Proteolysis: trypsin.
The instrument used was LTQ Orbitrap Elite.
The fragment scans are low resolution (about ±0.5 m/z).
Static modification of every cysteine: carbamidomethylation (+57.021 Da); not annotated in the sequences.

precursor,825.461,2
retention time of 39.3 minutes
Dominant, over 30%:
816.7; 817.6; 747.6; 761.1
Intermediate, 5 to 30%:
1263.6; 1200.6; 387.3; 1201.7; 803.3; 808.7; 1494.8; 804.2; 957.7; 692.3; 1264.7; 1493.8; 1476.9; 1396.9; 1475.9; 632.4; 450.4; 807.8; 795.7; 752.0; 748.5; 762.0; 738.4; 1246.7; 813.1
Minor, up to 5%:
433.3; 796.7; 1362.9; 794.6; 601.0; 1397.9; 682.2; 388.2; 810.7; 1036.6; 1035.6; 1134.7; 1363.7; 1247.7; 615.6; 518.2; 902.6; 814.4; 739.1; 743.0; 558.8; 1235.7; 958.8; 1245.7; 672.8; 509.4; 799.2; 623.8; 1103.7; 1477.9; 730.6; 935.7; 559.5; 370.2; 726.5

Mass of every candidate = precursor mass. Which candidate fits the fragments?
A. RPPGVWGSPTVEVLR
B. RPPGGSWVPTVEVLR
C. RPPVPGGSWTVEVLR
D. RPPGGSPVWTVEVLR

Candidate C, RPPVPGGSWTVEVLR. Matched b and y ions stand at 17 for A, 15 for B, 20 for C and 16 for D.

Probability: 99%
Labelled peaks:
ion	m/z
precursor-H2O++	816.7
y14++	747.6
b12+	1263.6
y11+	1200.6
y3+	387.3
y11+ isotope	1201.7
b12+ isotope	1264.7
y14+	1493.8
y14-NH3+	1476.9
y13+	1396.9
b4+	450.4
b12-NH3+	1246.7
b4-NH3+	433.3
b13+	1362.9
y11++	601.0
y13+ isotope	1397.9
y3+ isotope	388.2
b10+	1035.6
b11+	1134.7
b13+ isotope	1363.7
b12-NH3+ isotope	1247.7
y5+	615.6
y7+	902.6
a12+	1235.7
b12-H2O+	1245.7
y10+	1103.7
y14-NH3+ isotope	1477.9
y3-NH3+	370.2